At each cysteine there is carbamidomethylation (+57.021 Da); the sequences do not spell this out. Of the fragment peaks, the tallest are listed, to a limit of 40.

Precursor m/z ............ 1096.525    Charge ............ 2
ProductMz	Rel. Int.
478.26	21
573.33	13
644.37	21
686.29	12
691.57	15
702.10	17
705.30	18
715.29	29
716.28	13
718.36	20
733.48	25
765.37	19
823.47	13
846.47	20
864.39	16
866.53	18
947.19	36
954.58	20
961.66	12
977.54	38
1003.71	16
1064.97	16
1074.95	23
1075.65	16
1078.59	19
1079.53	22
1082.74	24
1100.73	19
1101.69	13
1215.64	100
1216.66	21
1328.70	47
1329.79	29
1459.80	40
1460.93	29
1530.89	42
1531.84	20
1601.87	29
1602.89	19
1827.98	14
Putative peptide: EAVYQAAMLDPHTSAELSMK [99%]
Modified residues: none
Chemical formula: C94H150N24O32S2
Calculated mass: 2191.0289 Da
Share of listed intensity explained: 76%
Bonds covered: 12 of 19
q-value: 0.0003
Taxon: Bacillus subtilis
Neutral mass: 2191.035 Da
Marked peaks:
478.26	y4
765.37	y7
866.53	y8
1003.71	y9
1100.73	y10
1215.64	y11
1328.70	y12
1459.80	y13
1530.89	y14
1601.87	y15
947.19	y17^2
733.48	b7
864.39	b8
977.54	b9
1827.98	b17
573.33	b5-18
644.37	b6-18
715.29	b7-18
846.47	b8-18
1075.65	b10-17
716.28	b7-18 iso1
1101.69	y10 iso1
1216.66	y11 iso1
1329.79	y12 iso1
1460.93	y13 iso1
1531.84	y14 iso1
1602.89	y15 iso1

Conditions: The sample was prepared from Bacillus subtilis subsp. subtilis str. 168. Recorded for this sample: strain: 168 trp+; material: cells; extract: Lys-C digest; method: LTQ Orbitrap Elite, CID. The technique used to fragment the peptides was CID. Low-resolution MS/MS; allow 0.5 m/z on fragment masses.